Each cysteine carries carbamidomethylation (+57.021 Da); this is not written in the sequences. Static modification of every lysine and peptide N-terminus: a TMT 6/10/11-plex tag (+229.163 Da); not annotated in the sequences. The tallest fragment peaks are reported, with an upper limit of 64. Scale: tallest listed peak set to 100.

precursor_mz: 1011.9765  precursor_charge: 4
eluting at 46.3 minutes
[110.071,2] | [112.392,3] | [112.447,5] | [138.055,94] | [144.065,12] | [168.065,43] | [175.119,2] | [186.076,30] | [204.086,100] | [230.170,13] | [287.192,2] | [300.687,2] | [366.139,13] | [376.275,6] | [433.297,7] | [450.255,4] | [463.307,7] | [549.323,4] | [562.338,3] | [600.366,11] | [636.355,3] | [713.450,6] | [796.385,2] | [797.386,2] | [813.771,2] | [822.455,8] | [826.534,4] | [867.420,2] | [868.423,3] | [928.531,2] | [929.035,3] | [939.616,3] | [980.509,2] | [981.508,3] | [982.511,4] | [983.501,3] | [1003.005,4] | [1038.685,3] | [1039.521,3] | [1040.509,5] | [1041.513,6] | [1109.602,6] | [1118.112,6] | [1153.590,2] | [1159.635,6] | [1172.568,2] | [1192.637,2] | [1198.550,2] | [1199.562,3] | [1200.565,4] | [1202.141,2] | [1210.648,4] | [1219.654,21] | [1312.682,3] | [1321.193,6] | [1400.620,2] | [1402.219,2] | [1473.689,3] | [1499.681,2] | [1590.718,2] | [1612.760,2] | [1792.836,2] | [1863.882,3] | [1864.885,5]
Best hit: FTCNQTTDVIIIHSK carrying about 1810 Da of N-glycan of unsettled composition 0.90
Measured neutral mass: 4043.877 Da
Marked peaks:
m/z 204.086: HexNAc oxonium
m/z 138.055: HexNAc fragment oxonium
m/z 168.065: HexNAc-2H2O oxonium
m/z 186.076: HexNAc-H2O oxonium
m/z 1219.654: Y1++
m/z 230.170: cleaved tag
m/z 366.139: HexHexNAc oxonium
m/z 144.065: HexNAc fragment oxonium
m/z 600.366: y3
m/z 463.307: y2
m/z 713.450: y4
m/z 1118.112: Y0++
m/z 376.275: y1
m/z 1321.193: Y2++
m/z 826.534: y5
m/z 939.616: y6
m/z 1038.685: y7
m/z 300.687: y3++
m/z 1402.219: Y3++
m/z 110.071: immonium H

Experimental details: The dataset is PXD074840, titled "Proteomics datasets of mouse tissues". The analysed material came from Mus musculus. The sample: strain: C57BL/6N; sex: male and female mixed in TMT set. The digesting enzyme was trypsin. Fragmentation was carried out by HCD, with Orbitrap Exploris 240 as the instrument.